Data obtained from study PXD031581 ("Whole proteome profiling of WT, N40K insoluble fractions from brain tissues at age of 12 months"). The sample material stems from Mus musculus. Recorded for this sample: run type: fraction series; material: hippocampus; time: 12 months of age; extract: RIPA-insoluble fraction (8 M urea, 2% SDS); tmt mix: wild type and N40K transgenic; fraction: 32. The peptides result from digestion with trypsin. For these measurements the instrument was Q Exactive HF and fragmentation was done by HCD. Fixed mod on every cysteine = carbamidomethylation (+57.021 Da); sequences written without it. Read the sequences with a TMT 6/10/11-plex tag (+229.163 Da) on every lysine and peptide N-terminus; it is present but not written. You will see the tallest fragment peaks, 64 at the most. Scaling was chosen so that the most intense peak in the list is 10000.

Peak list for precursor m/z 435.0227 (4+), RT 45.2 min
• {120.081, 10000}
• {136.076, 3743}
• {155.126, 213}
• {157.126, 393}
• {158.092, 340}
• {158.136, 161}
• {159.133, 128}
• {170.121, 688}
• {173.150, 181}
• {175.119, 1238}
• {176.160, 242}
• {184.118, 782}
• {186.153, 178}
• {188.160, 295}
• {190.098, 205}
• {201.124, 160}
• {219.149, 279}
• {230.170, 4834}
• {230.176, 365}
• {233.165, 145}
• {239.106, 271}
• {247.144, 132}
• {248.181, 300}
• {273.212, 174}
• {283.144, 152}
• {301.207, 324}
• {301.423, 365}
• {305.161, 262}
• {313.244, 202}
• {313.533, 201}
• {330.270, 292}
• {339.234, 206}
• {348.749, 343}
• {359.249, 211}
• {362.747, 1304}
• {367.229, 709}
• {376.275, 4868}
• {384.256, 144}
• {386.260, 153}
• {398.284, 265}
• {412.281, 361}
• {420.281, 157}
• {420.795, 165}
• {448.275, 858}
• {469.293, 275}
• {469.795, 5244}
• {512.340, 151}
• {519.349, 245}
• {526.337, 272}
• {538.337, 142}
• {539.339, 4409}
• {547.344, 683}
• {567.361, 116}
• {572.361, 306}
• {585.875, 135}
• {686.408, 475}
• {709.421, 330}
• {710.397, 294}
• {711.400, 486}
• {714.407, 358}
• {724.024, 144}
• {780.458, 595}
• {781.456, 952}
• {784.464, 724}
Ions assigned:
- F immonium, 120.081
- Y immonium, 136.076
- b1 2+, 184.118
- intact tag, 230.170
- b4 3+, 313.533
- a1, 339.234
- y1-NH3, 359.249
- b2 2+, 362.747
- b1, 367.229
- y1, 376.275
- b3 2+, 412.281
- b4 2+, 469.795
- b5 2+, 526.337
- y2, 539.339
- internal KVD, 572.361
- y3, 686.408
Possible sequences:
#1 HKVDLFYK [high]
Calculated mass: 1736.0594 Da | Cleavages seen: 7 of 7 | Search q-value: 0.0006 | Source protein: Dedicator of cytokinesis protein 3 (Dock3, Q8CIQ7) | Residues: 107-114 | Organism: Mus musculus | Order taken from the database: none